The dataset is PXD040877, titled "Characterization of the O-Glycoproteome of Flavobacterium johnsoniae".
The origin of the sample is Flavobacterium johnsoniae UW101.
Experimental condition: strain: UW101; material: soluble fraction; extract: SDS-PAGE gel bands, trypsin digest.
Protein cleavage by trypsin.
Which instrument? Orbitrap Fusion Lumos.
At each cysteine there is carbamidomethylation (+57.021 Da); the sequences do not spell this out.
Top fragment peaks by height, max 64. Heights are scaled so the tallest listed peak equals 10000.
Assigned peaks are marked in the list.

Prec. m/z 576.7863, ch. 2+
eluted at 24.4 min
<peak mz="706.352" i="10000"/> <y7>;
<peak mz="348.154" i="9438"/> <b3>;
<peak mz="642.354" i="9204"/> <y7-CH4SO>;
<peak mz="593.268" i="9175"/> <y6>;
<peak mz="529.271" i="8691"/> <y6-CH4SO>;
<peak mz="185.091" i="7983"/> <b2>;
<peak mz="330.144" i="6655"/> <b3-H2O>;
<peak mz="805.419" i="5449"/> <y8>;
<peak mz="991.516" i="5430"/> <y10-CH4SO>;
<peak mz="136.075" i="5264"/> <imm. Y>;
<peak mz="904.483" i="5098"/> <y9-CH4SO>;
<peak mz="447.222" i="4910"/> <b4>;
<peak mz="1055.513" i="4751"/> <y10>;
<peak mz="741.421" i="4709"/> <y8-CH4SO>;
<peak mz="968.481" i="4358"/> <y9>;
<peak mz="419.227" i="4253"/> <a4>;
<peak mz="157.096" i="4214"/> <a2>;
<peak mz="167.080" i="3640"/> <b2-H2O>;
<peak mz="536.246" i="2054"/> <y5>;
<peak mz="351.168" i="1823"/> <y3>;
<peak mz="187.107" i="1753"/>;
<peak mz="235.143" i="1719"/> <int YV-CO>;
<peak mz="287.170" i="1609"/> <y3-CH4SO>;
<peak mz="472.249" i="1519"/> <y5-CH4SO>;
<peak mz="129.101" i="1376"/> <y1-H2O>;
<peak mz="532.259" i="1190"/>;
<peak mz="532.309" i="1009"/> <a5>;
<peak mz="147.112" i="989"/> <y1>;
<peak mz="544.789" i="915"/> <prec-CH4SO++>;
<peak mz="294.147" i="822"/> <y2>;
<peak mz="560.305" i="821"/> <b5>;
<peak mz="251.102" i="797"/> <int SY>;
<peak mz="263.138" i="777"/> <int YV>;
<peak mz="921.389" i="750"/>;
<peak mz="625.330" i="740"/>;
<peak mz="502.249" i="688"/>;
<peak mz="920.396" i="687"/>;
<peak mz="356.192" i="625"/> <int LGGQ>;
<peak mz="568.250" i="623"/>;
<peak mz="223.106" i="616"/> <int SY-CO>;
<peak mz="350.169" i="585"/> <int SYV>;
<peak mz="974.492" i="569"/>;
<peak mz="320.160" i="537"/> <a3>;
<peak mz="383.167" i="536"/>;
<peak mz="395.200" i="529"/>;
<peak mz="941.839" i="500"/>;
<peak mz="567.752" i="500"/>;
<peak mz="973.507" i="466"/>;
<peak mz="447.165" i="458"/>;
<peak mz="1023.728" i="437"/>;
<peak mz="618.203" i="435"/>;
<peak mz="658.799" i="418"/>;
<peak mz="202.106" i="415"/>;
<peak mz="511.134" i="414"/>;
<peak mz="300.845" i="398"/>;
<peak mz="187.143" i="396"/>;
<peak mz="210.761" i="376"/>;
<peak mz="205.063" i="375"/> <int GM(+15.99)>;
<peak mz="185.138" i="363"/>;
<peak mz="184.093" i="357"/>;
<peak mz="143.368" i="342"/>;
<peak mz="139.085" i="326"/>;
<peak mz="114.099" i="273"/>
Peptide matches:
* PSYVLGGQGM(+15.99)K - secure
Calculated mass: 1151.5645 Da
Mass error: -5.6 ppm
Intensity explained: 90%
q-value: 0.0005
Protein: Carbamoyl-phosphate synthase, large subunit (carB, A5FNT7)
Protein positions: 725-735
Order not fixed by the main ion series: G7-Q8